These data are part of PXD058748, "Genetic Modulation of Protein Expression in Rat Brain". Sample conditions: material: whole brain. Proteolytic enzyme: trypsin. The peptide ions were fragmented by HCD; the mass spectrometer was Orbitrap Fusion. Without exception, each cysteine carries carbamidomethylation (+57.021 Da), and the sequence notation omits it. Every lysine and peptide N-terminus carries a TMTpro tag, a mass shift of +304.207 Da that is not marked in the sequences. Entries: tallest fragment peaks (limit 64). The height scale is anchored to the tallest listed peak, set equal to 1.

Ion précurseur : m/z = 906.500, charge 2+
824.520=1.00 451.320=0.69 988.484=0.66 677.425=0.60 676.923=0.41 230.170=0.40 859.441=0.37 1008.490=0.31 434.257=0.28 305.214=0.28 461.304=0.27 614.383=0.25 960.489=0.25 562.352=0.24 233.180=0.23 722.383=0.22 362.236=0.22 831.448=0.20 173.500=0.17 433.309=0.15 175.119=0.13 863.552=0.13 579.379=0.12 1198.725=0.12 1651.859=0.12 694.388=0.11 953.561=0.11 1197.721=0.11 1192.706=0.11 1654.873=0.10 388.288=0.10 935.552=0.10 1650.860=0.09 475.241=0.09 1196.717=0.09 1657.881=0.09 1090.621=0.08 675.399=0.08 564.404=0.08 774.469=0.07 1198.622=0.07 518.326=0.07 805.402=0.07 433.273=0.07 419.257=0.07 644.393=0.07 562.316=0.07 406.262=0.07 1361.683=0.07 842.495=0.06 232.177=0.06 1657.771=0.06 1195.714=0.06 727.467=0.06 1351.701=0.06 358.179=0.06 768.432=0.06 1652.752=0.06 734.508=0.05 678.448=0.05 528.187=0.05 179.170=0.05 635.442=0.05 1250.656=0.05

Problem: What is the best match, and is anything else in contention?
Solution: GVTCHEPLYK
Conf.: firm, 99%

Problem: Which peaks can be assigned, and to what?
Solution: 305.214 = whole tag | 362.236 = b1 | 433.309 = a2 | 451.320 = y1 | 461.304 = b2 | 528.187 = TCHE internal | 562.352 = b3 | 614.383 = y2 | 694.388 = a4 | 722.383 = b4 | 727.467 = y3 | 824.520 = y4 | 831.448 = a5 | 859.441 = b5 | 935.552 = y5-H2O | 953.561 = y5 | 960.489 = a6 | 988.484 = b6 | 1090.621 = y6 | 1198.622 = b8 | 1250.656 = y7 | 1351.701 = y8 | 1361.683 = b9

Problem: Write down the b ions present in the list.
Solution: b1, b2, b3, b4, b5, b6, b8 and b9.

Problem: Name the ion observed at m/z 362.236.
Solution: The annotation at m/z 362.236 is b1, which stands for the first residue (G), charge 1+.